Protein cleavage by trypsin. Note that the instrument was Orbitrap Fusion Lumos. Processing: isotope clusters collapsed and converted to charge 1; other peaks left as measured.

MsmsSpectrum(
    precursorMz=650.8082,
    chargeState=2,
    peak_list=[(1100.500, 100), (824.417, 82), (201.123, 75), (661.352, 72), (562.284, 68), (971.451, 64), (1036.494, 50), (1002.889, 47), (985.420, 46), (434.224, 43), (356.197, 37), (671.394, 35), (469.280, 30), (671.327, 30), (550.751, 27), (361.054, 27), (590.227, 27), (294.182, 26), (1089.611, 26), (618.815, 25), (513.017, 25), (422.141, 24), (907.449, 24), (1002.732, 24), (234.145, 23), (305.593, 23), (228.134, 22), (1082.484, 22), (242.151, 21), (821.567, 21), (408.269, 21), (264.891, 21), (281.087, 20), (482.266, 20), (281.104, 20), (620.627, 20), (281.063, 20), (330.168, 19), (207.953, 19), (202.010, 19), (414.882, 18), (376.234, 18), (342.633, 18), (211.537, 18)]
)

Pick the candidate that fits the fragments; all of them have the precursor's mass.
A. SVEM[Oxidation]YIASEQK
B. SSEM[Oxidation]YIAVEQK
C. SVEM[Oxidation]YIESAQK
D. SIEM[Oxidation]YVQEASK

It is D, SIEM[Oxidation]YVQEASK. Matches among the b and y ions: 1 for A, 0 for B, 1 for C and 10 for D.

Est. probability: 99%
Fragment matches: 234.145 y2, 434.224 y4, 562.284 y5, 661.352 y6, 824.417 y7, 971.451 y8, 1100.500 y9, 550.751 y9++, 201.123 b2, 330.168 b3, 907.449 y8-CH4SO, 1036.494 y9-CH4SO, 1082.484 y9-H2O, 228.134 VQ internal